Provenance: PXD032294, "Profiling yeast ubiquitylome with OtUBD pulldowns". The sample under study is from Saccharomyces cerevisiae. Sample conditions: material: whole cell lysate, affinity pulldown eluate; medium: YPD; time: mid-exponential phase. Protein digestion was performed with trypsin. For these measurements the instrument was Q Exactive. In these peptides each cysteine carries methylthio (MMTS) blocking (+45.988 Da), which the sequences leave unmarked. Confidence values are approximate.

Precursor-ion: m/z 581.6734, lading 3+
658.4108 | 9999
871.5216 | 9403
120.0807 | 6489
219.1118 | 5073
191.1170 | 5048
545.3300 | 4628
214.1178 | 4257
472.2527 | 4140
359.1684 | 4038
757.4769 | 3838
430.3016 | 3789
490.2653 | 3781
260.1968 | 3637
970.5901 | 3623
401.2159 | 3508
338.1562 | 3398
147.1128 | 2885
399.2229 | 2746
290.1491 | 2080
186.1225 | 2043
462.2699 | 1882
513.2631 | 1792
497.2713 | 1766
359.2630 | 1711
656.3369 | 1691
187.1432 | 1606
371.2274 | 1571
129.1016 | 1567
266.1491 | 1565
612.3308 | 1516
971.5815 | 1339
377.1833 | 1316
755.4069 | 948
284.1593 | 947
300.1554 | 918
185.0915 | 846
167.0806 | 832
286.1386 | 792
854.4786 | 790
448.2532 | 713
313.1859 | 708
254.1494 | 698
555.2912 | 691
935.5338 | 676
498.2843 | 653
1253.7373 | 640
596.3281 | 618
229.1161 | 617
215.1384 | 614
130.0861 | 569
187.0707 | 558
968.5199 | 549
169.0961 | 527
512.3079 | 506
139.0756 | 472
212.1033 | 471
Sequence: FAASIPSVVNVLDAVIK (prob. 99%)
Modifications: none | Precursor mass error: +0.3 ppm | Bonds covered: 13 of 16 | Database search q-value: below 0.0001 | Taxon: Saccharomyces cerevisiae | Precursor neutral mass: 1741.998 Da
Assigned peaks:
imm(F)	120.0807
y1-H2O	129.1016
y1-NH3	130.0861
y1	147.1128
int. PS-H2O	167.0806
int. PS	185.0915
int. VN-CO	186.1225
int. DA	187.0707
a2	191.1170
int. VN	214.1178
b2	219.1118
int. LD	229.1161
y2	260.1968
int. PSV-H2O	266.1491
int. PSV	284.1593
int. DAV	286.1386
b3	290.1491
int. LDA	300.1554
int. VVN	313.1859
b4-H2O	359.1684
y3	359.2630
b4	377.1833
int. VLDA	399.2229
y4	430.3016
a5	462.2699
b5-H2O	472.2527
b5	490.2653
int. PSVVN	497.2713
y5	545.3300
b7-H2O	656.3369
y6	658.4108
b8-H2O	755.4069
y7	757.4769
b9-H2O	854.4786
y8	871.5216
b10-H2O	968.5199
y9	970.5901
y12	1253.7373